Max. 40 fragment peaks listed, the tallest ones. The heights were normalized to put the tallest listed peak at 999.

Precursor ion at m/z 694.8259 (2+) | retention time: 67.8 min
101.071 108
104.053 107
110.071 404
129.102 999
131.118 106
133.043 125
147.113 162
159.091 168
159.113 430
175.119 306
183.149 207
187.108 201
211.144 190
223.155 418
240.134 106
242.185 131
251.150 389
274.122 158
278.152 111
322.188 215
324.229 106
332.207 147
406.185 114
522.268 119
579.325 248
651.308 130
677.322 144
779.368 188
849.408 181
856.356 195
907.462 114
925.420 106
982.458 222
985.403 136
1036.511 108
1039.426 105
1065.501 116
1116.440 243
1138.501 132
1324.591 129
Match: HLVTNDNMWMK [very high, 99%]
Monoisotopic mass: 1387.6377 Da
Precursor error: -0.3 ppm
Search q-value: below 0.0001
Peak annotations:
147.113  y1
278.152  y2
1039.426  y8
1138.501  y9
251.150  b2
925.420  b8
129.102  y1-H2O
332.207  b3-H2O
223.155  a2
104.053  immonium M
110.071  immonium H
159.091  immonium W

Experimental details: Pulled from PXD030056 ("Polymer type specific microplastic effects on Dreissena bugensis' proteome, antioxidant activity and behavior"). The sample is from Dreissena rostriformis bugensis. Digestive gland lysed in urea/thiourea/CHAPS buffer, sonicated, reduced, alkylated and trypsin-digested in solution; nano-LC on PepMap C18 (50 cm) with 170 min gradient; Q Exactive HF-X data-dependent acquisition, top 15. Experimental condition: material: digestive gland. Digestion: trypsin. Data were collected on Q Exactive HF-X.